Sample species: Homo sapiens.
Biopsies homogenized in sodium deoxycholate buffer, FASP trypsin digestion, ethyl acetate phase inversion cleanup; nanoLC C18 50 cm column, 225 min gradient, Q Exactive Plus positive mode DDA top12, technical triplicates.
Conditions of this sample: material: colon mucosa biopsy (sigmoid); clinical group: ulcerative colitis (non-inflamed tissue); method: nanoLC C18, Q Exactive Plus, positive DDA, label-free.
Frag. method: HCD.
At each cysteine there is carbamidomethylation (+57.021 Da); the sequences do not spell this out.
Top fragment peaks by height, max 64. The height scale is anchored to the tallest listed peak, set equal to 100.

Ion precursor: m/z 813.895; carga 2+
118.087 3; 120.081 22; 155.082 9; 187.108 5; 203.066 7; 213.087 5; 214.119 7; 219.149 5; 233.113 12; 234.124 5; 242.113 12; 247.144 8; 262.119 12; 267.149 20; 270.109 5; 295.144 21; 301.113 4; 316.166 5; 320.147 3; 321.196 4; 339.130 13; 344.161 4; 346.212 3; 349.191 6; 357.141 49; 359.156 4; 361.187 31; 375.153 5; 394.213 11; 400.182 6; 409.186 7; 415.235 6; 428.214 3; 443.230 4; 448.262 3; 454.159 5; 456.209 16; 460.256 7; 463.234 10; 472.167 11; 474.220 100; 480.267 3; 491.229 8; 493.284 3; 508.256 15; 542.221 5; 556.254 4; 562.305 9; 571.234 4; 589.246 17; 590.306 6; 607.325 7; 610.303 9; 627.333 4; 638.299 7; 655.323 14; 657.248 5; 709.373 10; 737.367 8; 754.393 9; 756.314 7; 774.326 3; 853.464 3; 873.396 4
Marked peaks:
m/z 118.087: y1
m/z 233.113: y2
m/z 320.147: y3
m/z 474.220: y5
m/z 589.246: y6
m/z 774.326: y8
m/z 873.396: y9
m/z 295.144: b2
m/z 394.213: b3
m/z 508.256: b4
m/z 655.323: b5
m/z 754.393: b6
m/z 853.464: b7
m/z 359.156: y4-H2O
m/z 456.209: y5-H2O
m/z 571.234: y6-H2O
m/z 756.314: y8-H2O
m/z 491.229: b4-NH3
m/z 638.299: b5-NH3
m/z 737.367: b6-NH3
m/z 267.149: a2
m/z 627.333: a5
m/z 155.082: internal-PG
m/z 203.066: internal-SD
m/z 213.087: internal-DP
m/z 214.119: internal-VN
m/z 219.149: internal-FV-CO
m/z 234.124: internal-NF-CO
m/z 242.113: internal-PGS
m/z 247.144: internal-FV
m/z 262.119: internal-NF
m/z 270.109: internal-DPG
m/z 301.113: internal-GQD
m/z 346.212: internal-FVV
m/z 357.141: internal-DPGS
m/z 361.187: internal-FVN
m/z 400.182: internal-VGQD
m/z 460.256: internal-VNFV
m/z 120.081: immonium F
Plausible peptides:
1. FFVNFVVGQDPGSDV (confidence 99%)
PTMs: none
Chemical formula: C76H107N17O23
Calculated monoisotopic mass: 1625.7726 Da
Matched intensity: 76%
Source protein: Galectin-4 (LGALS4, P56470)
Neutral mass: 1625.775 Da
Residues whose order the peaks leave open: G8-Q9, P11-G12